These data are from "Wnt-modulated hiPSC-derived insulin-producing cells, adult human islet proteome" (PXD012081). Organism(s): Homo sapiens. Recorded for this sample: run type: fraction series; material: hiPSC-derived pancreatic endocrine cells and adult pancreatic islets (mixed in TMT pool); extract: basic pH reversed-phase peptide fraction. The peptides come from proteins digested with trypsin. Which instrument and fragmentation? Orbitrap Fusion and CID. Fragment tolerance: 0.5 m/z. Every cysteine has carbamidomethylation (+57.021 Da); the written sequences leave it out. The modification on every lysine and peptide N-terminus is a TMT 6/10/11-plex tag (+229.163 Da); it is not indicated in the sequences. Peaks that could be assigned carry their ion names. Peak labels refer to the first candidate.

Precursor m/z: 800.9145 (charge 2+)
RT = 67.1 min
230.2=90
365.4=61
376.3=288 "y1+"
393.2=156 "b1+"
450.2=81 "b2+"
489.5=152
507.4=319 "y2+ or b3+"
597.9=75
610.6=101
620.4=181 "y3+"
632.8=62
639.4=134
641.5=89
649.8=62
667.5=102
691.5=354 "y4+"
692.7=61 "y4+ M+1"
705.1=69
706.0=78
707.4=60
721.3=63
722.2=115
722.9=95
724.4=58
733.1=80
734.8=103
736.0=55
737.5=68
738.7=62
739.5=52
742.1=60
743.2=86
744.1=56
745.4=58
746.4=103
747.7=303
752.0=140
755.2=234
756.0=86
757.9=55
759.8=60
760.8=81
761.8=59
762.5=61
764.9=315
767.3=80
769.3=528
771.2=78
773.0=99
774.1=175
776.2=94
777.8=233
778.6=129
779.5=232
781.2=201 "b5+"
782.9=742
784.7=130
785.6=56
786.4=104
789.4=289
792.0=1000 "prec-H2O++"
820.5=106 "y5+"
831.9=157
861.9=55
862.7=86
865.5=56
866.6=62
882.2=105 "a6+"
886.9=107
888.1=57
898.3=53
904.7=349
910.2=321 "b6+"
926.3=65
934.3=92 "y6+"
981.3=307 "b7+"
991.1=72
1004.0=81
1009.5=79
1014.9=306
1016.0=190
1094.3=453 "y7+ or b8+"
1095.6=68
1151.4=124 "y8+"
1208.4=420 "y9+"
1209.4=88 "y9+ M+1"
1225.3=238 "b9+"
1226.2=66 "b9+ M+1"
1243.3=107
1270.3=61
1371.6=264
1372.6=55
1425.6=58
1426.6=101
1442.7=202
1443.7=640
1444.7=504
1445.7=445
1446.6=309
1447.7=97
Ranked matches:
1. YGGCNEALMK	confident, 99%
Modified residues: only the fixed ones | Elemental formula: C63[13C]8H115N15[15N]2O20S2 | Source protein: Dipeptidyl peptidase 1 (CTSC, P53634) | Residues: 352-361 | Species: Homo sapiens | Precursor neutral mass: 1599.814 Da | Order not fixed by the main ion series: G3-C4, L8-M9